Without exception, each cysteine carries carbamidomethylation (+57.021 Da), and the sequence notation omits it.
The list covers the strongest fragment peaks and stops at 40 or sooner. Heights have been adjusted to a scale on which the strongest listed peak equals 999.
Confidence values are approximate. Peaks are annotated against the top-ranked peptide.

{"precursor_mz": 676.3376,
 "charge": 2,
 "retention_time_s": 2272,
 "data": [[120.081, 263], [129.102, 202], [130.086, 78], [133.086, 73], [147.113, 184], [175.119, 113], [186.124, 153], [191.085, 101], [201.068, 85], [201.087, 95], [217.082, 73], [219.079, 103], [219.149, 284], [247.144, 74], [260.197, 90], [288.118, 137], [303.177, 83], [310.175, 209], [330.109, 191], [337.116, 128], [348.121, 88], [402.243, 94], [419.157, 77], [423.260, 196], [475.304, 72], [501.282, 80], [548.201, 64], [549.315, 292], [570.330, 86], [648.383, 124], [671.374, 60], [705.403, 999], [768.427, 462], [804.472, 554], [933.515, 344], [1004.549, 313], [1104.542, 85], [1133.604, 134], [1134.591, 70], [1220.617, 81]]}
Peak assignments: [(175.119, "y(1)"), (303.177, "y(2)"), (402.243, "y(3)"), (549.315, "y(4)"), (648.383, "y(5)"), (705.403, "y(6)"), (804.472, "y(7)"), (933.515, "y(8)"), (1004.549, "y(9)"), (1133.604, "y(10)"), (1220.617, "y(11)"), (219.079, "b(2)"), (348.121, "b(3)"), (419.157, "b(4)"), (548.201, "b(5)"), (201.068, "b(2)-H2O"), (330.109, "b(3)-H2O"), (191.085, "a(2)"), (201.087, "internal EA"), (217.082, "internal SE"), (219.149, "internal VF-CO"), (247.144, "internal VF"), (288.118, "internal SEA"), (120.081, "F immonium")]
ID: MSEAEVGVFVQR
How sure: confident, 99%
Not ruled out: none
PTMs: none
Chemical formula: C58H94N16O19S
Backbone bonds with an ion: 11 of 11
From protein: Enoyl-CoA hydratase domain-containing protein 2, mitochondrial (ECHDC2, Q86YB7)
Observed mass: 1350.661 Da

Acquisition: Sample from Homo sapiens. The data were collected using HCD fragmentation.